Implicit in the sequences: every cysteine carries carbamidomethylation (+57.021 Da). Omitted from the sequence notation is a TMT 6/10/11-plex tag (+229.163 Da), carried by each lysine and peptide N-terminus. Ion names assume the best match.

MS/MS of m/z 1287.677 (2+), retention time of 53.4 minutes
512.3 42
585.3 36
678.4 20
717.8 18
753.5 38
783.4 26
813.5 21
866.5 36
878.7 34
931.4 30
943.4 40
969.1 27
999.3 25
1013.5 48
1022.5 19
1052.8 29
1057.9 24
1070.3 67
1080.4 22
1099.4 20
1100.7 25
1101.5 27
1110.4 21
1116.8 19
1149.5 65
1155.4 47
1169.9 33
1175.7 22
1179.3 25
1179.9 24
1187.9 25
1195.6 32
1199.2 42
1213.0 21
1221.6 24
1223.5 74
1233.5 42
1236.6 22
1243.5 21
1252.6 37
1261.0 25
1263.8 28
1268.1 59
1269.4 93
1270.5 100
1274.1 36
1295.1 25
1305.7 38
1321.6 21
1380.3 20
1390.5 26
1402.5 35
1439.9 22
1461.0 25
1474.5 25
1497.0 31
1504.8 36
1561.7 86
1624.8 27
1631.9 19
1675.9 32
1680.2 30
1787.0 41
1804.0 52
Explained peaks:
678.4 → y(5)
878.7 → y(7)
1236.6 → y(11)
1504.8 → y(15)
1561.7 → y(16)
1675.9 → y(17)
1804.0 → y(18)
585.3 → b(4)
1013.5 → b(8)
1070.3 → b(9)
1149.5 → b(10)-H2O
1263.8 → b(12)-H2O
1321.6 → b(13)-NH3
Assignment: NAVASVQNGPGGGPSSSSIGSASK - high
PTMs: only the fixed ones | Elemental formula: C101[13C]8H182N30[15N]2O39 | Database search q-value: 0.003 | Protein: THO complex subunit 2 (THOC2, Q8NI27) | Protein positions: 1195-1218 | Protein's organism: Homo sapiens | Neutral mass: 2573.339 Da

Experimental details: In terms of species, the sample is from Homo sapiens. Sample conditions: fraction: 2. Protein digestion was performed with trypsin. Mass spectrometer: Orbitrap Fusion Lumos. Fragmentation method: CID. Fragment m/z values are accurate only to about 0.5.